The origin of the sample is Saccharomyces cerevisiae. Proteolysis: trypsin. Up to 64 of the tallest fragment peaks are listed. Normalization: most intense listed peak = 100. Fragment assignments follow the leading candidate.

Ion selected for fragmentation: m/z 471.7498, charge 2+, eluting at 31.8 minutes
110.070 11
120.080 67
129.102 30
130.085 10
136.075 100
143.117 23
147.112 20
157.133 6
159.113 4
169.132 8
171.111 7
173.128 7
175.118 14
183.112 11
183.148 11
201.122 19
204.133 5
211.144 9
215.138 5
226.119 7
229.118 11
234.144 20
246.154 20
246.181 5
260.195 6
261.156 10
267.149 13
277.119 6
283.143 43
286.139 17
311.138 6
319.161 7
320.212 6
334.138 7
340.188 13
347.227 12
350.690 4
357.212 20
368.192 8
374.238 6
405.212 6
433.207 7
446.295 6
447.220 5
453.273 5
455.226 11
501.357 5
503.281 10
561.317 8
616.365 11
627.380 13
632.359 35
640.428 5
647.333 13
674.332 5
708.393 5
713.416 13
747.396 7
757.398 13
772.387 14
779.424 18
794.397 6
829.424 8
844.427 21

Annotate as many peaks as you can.
147.112 y1 +K
234.144 y2 +S
347.227 y3 +I
446.295 y4 +V
561.317 y5 +D
632.359 y6 +A
779.424 y7 +F
311.138 b2 +YF
129.102 y1-H2O
130.085 y1-NH3
215.138 y4-NH3^2
283.143 a2
173.128 IS-CO internal
183.112 IS-H2O internal
201.122 IS internal
286.139 ADV internal
334.138 FAD internal
433.207 FADV internal
120.080 immonium F
136.075 immonium Y

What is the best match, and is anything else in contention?
* YFADVISK - confident, 99%